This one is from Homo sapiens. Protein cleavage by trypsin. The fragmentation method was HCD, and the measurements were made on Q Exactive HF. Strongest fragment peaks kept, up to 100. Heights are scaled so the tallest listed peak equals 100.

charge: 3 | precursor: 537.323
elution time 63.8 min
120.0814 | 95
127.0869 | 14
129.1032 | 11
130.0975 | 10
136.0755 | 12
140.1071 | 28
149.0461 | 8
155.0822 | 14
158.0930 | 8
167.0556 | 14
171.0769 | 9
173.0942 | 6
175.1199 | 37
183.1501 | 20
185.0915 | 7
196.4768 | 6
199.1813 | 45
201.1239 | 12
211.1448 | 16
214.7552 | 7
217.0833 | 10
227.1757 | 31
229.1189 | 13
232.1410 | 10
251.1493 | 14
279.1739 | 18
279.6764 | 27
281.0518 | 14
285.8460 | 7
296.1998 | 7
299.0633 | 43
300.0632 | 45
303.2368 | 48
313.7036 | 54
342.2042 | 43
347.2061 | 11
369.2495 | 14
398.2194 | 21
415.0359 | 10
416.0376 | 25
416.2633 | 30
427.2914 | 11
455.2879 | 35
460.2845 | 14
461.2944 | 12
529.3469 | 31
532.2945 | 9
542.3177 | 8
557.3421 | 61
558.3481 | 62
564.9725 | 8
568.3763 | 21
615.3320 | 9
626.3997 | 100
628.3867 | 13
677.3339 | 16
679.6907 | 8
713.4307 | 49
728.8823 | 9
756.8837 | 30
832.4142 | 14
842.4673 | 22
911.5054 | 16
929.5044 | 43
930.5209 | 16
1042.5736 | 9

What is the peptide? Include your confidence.
#1 IILDLISESPIK(prop)GR: 90%

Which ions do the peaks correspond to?
y5 626.3997, y5++ 313.7036, y6 713.4307, a2 199.1813, int. ILD 342.2042, y8 929.5044, y1 175.1199, b4 455.2879, y4 529.3469, b2 227.1757, y3 416.2633, y7 842.4673, b5 568.3763, y8-H2O 911.5054, a4 427.2914, y2 232.1410, y1-NH3 158.0930

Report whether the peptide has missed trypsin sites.
There are none.

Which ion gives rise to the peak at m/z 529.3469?
For m/z 529.3469, the assignment is y4: the last 4 residues (IKGR), charge 1+.

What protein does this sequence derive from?
Heterogeneous nuclear ribonucleoprotein K (HNRNPK, P61978), residues 208 to 221.

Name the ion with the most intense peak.
Ion y5 is the peak at m/z 626.3997: the last 5 residues (PIKGR), charge 1+.